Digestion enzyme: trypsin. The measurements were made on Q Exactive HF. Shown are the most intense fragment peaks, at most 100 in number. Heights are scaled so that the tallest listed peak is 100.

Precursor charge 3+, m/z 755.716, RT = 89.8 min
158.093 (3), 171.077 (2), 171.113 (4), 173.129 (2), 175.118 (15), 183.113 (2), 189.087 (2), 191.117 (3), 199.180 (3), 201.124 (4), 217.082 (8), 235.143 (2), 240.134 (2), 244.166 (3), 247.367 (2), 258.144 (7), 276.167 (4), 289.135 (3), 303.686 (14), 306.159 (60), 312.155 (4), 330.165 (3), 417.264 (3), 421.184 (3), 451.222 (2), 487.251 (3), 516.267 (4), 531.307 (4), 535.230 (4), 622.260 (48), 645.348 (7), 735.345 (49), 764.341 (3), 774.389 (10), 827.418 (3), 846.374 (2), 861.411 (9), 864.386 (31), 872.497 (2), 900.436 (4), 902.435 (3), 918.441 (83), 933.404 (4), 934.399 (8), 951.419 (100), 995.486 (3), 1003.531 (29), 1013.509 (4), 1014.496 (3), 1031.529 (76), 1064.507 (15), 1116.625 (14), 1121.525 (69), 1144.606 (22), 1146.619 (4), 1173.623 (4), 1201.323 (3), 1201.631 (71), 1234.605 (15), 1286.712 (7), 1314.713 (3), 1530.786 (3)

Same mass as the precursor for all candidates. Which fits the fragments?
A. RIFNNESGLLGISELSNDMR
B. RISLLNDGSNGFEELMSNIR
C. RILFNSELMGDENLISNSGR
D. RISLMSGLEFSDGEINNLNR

Chosen: A (RIFNNESGLLGISELSNDMR).

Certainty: 99%
Interpreted peaks: y8 951.42 | b8 918.44 | b9 1031.53 | b11 1201.63 | y10 1121.53 | y2 306.16 | y6 735.35 | y5 622.26 | y7 864.39 | a9 1003.53 | b10 1144.61 | y11 1234.61 | y9 1064.51 | y1 175.12 | b6 774.39 | b7 861.41 | y8-NH3 934.40 | int ES 217.08 | b5 645.35 | a12 1286.71 | int SGL 258.14 | b4 531.31 | y4 535.23 | int GL 171.11 | b8-H2O 900.44 | y8-H2O 933.40 | int IS 201.12 | b9++ 516.27 | int ISE-H2O 312.16 | b9-H2O 1013.51 | b14 1530.79 | b12 1314.71 | b3 417.26 | y3 421.18 | y1-NH3 158.09 | y2-NH3 289.14 | int ISE 330.17 | b9-NH3 1014.50 | y7-H2O 846.37 | int IS-CO 173.13 | int SGL-H2O 240.13 | int IS-H2O 183.11 | int ES-CO 189.09